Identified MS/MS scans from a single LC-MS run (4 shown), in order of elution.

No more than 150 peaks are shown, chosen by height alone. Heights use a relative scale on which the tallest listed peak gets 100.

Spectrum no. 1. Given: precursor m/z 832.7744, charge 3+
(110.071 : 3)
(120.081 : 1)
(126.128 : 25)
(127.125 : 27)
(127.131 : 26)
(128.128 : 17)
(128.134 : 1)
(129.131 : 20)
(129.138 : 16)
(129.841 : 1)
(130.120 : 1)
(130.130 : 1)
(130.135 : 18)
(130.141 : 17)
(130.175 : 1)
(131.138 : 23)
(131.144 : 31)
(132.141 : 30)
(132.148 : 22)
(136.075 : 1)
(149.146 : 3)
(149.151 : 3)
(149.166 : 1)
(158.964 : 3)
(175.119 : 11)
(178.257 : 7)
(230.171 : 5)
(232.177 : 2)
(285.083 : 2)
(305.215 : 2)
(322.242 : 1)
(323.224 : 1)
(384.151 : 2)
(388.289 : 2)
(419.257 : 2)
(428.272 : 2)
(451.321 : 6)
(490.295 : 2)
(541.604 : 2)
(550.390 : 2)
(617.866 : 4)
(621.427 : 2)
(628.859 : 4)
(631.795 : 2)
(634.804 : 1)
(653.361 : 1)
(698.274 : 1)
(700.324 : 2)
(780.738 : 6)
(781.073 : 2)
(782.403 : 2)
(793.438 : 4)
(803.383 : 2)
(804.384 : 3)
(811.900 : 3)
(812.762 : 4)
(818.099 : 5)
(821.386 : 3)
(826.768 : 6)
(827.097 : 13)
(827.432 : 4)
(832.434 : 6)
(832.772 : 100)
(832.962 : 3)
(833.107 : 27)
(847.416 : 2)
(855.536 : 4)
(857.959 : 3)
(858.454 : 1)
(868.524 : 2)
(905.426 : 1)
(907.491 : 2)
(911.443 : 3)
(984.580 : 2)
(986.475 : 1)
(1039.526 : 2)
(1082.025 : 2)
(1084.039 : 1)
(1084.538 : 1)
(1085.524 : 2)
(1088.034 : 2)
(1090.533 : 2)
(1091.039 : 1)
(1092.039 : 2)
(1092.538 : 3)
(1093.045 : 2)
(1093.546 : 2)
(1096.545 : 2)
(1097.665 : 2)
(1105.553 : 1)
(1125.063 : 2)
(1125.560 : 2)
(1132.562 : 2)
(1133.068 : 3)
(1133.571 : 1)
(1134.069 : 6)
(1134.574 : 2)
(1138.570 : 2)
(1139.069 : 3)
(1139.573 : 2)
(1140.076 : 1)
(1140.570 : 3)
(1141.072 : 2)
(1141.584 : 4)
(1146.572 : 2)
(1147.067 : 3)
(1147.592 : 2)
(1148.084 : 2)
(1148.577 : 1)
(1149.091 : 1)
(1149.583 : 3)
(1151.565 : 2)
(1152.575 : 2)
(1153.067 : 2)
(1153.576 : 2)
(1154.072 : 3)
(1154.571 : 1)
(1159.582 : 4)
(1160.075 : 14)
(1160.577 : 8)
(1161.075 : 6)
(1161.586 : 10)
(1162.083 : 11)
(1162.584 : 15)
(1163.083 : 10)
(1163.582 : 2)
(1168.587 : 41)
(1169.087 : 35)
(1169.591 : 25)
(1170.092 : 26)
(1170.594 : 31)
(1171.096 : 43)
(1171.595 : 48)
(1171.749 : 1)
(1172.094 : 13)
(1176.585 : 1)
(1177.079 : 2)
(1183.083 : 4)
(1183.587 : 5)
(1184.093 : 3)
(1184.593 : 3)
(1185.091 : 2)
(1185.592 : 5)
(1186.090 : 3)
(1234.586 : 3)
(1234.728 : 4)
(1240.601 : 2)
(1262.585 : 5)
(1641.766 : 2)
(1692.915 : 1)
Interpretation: [+304.2071]-NAYEESLEHLETFK[+304.2071]R and a sodium ion in place of a proton (+21.982 Da), position not fixed by the fragments
Confidence: fairly high, 90%
Measured neutral mass: 2495.301 Da
Peaks accounted for: 832.772 is parent+++, 131.144 is tag reporter, 132.141 is tag reporter, 127.125 is tag reporter, 833.107 is parent+++ isotope, 127.131 is tag reporter, 126.128 is tag reporter, 131.138 is tag reporter, 132.148 is tag reporter, 129.131 is tag reporter, 130.135 is tag reporter, 128.128 is tag reporter, 130.141 is tag reporter, 129.138 is tag reporter, 827.097 is parent-NH3+++, 175.119 is y1+, 826.768 is parent-H2O+++, 1262.585 is b8+, 855.536 is y4+, 793.438 is y10++, 827.432 is parent-NH3+++ isotope, 617.866 is y7++, 1234.728 is y7+, 857.959 is y11++, 1234.586 is a8+, 110.071 is Imm-H, 911.443 is b5+, 821.386 is b11++, 782.403 is b4+, 700.324 is b9++, 1097.665 is y6+, 1039.526 is y14++, 305.215 is whole tag, 419.257 is b1+, 1641.766 is b11+, 490.295 is b2+, 984.580 is y5+, 428.272 is y4++, 128.134 is tag reporter, 120.081 is Imm-F, 136.075 is Imm-Y, 653.361 is b3+, 130.130 is tag reporter, 858.454 is y11++ isotope

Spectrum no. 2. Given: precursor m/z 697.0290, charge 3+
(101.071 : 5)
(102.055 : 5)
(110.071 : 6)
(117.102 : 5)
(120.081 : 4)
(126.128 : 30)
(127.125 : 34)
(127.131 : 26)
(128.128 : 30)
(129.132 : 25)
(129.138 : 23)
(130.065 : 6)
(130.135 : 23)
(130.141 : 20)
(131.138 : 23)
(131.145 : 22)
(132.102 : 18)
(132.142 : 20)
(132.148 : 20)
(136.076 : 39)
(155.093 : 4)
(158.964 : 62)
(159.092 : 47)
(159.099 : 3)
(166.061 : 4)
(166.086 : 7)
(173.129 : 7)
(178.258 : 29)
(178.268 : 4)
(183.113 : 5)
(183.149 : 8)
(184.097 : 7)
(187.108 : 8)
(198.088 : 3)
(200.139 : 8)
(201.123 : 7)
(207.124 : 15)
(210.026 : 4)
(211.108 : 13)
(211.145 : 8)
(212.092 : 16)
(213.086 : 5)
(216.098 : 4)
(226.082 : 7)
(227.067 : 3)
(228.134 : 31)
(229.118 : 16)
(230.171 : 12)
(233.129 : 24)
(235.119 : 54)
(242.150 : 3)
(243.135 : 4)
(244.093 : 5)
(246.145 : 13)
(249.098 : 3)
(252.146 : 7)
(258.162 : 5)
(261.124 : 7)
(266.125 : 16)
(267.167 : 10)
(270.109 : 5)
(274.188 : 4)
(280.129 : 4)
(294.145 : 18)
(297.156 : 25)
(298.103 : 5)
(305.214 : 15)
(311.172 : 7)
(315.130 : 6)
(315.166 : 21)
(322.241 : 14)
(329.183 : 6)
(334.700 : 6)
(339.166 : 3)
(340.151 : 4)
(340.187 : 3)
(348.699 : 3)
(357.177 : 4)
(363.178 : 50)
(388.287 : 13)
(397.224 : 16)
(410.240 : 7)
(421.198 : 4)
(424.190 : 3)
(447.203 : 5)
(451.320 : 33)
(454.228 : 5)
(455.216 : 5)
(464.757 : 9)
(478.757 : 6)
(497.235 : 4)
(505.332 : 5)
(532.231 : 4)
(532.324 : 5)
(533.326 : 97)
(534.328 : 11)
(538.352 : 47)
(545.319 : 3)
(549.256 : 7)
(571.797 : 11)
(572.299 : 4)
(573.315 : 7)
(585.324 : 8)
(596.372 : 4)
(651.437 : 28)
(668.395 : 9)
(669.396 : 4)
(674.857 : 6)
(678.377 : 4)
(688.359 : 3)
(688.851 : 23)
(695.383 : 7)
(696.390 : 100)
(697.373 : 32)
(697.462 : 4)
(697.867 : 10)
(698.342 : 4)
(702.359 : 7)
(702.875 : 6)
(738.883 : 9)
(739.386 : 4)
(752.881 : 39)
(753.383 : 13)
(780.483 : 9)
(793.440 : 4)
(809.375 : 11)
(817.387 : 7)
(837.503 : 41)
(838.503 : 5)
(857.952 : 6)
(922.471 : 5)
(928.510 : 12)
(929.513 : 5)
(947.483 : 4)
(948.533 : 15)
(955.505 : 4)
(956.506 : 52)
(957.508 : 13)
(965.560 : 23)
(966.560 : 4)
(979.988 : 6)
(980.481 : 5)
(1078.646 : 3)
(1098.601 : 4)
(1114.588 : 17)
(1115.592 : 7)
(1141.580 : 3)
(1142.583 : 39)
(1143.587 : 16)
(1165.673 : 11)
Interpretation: [+304.2071]-K[+100.0160]YPYWPHQPIENL
Confidence: fairly high, 90%
Monoisotopic mass: 2088.0641 Da
Protein's organism: Mus musculus
Measured neutral mass: 2088.065 Da
Peaks accounted for: 533.326 is b1+, 956.506 is b4+, 363.178 is internal PHQ, 159.092 is Imm-W, 136.076 is Imm-Y, 752.881 is b8++, 1142.583 is b5+, 127.125 is tag reporter, 228.134 is y2-H2O+, 128.128 is tag reporter, 126.128 is tag reporter, 127.131 is tag reporter, 129.132 is tag reporter, 129.138 is tag reporter, 688.851 is b7++, 130.135 is tag reporter, 131.138 is tag reporter, 131.145 is tag reporter, 132.142 is tag reporter, 130.141 is tag reporter, 132.148 is tag reporter, 1114.588 is a5+, 229.118 is y2-NH3+, 1143.587 is b5+ isotope, 397.224 is b3++, 305.214 is whole tag, 753.383 is b8++ isotope, 957.508 is b4+ isotope, 246.145 is y2+, 928.510 is a4+, 534.328 is b1+ isotope, 571.797 is b5++, 809.375 is internal PYWPHQ, 267.167 is b1++, 668.395 is a2+, 585.324 is y5+, 1115.592 is a5+ isotope, 702.359 is internal PHQPIE, 549.256 is internal WPHQ, 573.315 is internal PHQPI, 110.071 is Imm-H, 478.757 is b4++, 857.952 is b10++, 447.203 is internal PYW, 102.055 is Imm-E, 929.513 is a4+ isotope, 922.471 is b11++, 101.071 is Imm-Q, 505.332 is a1+, 454.228 is internal PIEN, 572.299 is b5++ isotope, 793.440 is b3+, 678.377 is b2-H2O+, 357.177 is y3-H2O+, 669.396 is a2+ isotope, 421.198 is internal WPH, 348.699 is b2++, 340.187 is b2-NH3++, 424.190 is internal YPY

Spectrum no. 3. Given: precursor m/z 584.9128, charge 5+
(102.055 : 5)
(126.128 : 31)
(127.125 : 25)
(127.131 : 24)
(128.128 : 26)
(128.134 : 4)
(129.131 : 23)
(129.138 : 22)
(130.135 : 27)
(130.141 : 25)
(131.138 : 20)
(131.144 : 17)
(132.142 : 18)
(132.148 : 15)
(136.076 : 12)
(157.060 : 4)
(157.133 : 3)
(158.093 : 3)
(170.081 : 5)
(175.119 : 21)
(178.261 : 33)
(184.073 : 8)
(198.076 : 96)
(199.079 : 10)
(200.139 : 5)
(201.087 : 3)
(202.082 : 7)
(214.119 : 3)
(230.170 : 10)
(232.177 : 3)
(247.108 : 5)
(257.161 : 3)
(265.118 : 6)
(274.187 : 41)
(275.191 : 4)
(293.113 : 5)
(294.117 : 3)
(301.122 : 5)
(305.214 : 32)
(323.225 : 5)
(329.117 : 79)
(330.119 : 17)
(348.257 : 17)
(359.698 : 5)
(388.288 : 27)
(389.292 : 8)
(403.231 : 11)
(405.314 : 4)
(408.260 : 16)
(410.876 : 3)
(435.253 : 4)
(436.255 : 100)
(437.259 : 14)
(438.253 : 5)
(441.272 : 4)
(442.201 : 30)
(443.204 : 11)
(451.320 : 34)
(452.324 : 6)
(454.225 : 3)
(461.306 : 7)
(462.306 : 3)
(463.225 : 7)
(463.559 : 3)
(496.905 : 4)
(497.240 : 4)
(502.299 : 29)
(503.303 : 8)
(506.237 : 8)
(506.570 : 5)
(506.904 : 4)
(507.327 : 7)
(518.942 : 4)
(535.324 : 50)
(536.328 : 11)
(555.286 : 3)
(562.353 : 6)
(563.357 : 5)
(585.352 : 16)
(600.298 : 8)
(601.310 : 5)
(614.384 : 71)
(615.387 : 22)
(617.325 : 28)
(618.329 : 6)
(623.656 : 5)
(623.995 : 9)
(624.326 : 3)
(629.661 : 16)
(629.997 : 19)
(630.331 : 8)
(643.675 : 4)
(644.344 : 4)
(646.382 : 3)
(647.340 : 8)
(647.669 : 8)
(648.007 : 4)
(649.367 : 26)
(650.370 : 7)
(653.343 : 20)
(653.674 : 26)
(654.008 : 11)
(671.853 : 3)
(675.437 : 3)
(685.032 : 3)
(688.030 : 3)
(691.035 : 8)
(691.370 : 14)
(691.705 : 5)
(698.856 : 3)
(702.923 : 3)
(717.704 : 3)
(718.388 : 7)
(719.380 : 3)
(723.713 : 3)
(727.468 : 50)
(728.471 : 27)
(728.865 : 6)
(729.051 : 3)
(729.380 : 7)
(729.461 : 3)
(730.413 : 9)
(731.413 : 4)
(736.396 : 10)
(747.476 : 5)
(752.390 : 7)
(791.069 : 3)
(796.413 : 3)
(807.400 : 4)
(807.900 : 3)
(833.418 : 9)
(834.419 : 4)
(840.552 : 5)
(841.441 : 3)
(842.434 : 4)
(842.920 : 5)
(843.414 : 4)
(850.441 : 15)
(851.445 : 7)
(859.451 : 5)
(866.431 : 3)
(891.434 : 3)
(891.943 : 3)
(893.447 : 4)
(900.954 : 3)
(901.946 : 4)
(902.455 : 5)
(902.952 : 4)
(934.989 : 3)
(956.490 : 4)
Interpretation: [+304.2071]-MVNSNLASVEELK[+304.2071]EIDVEVR with a calcium ion in place of two protons (+37.947 Da); the site is not settled
Confidence: fairly high, 90%
Protein's organism: Mus musculus
Measured neutral mass: 2919.528 Da
Peaks accounted for: 436.255 is b1+, 535.324 is b2+, 274.187 is y2+, 305.214 is whole tag, 126.128 is tag reporter, 502.299 is y4+, 617.325 is y5+, 130.135 is tag reporter, 653.674 is y14+++ isotope, 649.367 is b3+, 128.128 is tag reporter, 127.125 is tag reporter, 130.141 is tag reporter, 127.131 is tag reporter, 129.131 is tag reporter, 129.138 is tag reporter, 175.119 is y1+, 653.343 is y14+++, 131.138 is tag reporter, 629.997 is y13+++ isotope, 132.142 is tag reporter, 131.144 is tag reporter, 629.661 is y13+++, 408.260 is a1+, 850.441 is b5+, 132.148 is tag reporter, 437.259 is b1+ isotope, 691.370 is y15+++ isotope, 536.328 is b2+ isotope, 654.008 is y14+++ 2nd isotope, 403.231 is y3+, 736.396 is b4+, 833.418 is b5-NH3+, 730.413 is y6+, 600.298 is y5-NH3+, 503.303 is y4+ isotope, 630.331 is y13+++ 2nd isotope, 691.035 is y15+++, 650.370 is b3+ isotope, 851.445 is b5+ isotope, 507.327 is a2+, 718.388 is b4-H2O+, 729.380 is y16+++ isotope, 618.329 is y5+ isotope, 102.055 is Imm-E, 859.451 is y7+, 691.705 is y15+++ 2nd isotope, 731.413 is y6+ isotope, 842.434 is y7-NH3+, 834.419 is b5-NH3+ isotope, 275.191 is y2+ isotope, 128.134 is tag reporter, 934.989 is y13-H2O++, 729.051 is y16+++, 158.093 is y1-NH3+, 257.161 is y2-NH3+, 675.437 is internal ELK[+304.2071], 702.923 is y9++, 841.441 is y7-H2O+, 646.382 is y8++

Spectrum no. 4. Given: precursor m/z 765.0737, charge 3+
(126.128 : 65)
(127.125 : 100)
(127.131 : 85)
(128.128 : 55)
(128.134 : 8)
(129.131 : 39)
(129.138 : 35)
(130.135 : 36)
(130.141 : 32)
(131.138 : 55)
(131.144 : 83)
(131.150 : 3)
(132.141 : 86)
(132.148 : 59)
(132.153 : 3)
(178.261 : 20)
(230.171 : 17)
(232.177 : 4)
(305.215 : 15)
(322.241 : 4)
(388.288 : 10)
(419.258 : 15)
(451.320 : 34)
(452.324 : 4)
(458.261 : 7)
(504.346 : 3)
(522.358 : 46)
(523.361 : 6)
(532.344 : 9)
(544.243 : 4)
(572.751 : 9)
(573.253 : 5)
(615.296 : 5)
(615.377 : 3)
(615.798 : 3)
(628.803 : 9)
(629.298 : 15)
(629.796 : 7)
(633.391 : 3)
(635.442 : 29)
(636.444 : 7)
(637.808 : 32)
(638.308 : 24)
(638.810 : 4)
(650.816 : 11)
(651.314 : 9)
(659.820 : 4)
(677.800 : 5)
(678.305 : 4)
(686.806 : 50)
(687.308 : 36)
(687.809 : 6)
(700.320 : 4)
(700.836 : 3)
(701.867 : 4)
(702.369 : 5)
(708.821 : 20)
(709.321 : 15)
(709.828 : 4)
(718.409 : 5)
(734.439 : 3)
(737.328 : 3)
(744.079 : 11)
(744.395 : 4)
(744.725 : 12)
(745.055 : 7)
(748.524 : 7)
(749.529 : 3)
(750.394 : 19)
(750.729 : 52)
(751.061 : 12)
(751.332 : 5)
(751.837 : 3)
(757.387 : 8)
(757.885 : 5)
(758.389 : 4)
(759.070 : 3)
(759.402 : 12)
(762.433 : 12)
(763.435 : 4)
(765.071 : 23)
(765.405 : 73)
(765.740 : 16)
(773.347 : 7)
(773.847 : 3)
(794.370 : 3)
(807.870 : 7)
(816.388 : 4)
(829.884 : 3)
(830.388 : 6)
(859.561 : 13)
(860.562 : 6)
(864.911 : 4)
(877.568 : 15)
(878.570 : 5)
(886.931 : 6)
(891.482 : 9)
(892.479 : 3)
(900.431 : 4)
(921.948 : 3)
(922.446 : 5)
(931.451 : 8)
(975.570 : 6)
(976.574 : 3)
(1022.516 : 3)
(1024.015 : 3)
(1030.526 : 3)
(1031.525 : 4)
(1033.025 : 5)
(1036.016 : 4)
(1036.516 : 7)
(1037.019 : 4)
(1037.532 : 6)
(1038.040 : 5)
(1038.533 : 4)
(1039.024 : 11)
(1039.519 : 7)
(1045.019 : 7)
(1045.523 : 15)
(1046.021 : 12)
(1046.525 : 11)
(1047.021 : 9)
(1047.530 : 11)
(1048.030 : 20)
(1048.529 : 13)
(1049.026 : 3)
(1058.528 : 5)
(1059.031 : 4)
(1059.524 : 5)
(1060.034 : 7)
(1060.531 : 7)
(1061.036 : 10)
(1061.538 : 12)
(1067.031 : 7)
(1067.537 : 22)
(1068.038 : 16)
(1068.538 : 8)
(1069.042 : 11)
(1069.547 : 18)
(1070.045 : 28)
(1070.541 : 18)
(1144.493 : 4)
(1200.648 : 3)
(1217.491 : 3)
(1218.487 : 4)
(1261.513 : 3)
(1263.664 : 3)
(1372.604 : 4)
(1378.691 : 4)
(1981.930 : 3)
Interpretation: [+304.2071]-NLTEEMAGLDEIIAK[+304.2071] and a calcium ion in place of two protons (+37.947 Da), position not fixed by the fragments
Confidence: fairly high, 90%
Protein's organism: Mus musculus
Measured neutral mass: 2292.199 Da
Peaks accounted for: 127.125 is tag reporter, 132.141 is tag reporter, 127.131 is tag reporter, 131.144 is tag reporter, 126.128 is tag reporter, 132.148 is tag reporter, 128.128 is tag reporter, 131.138 is tag reporter, 522.358 is y2+, 129.131 is tag reporter, 130.135 is tag reporter, 129.138 is tag reporter, 451.320 is y1+, 130.141 is tag reporter, 635.442 is y3+, 765.071 is parent+++, 877.568 is y5+, 305.215 is whole tag, 419.258 is b1+, 859.561 is y5-H2O+, 759.402 is parent-NH3+++, 762.433 is b4+, 532.344 is b2+, 891.482 is b5+, 128.134 is tag reporter, 757.387 is y11-H2O++, 748.524 is y4+, 636.444 is y3+ isotope, 523.361 is y2+ isotope, 860.562 is y5-H2O+ isotope, 702.369 is y10++ isotope, 757.885 is y11-H2O++ isotope, 878.570 is y5+ isotope, 452.324 is y1+ isotope, 763.435 is b4+ isotope, 701.867 is y10++, 758.389 is y11-H2O++ 2nd isotope, 1263.664 is b9+, 633.391 is b3+, 131.150 is tag reporter, 749.529 is y4+ isotope, 504.346 is a2+, 132.153 is tag reporter, 1200.648 is y8+, 759.070 is parent-H2O+++, 1022.516 is b6+, 615.377 is b3-H2O+, 734.439 is a4+, 892.479 is b5+ isotope

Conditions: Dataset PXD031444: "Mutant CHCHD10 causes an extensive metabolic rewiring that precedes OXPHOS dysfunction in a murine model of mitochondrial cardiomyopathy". The sample comes from Mus musculus. Digestion of the proteins employed trypsin. MS instrument: Orbitrap Fusion Lumos | fragmentation: HCD.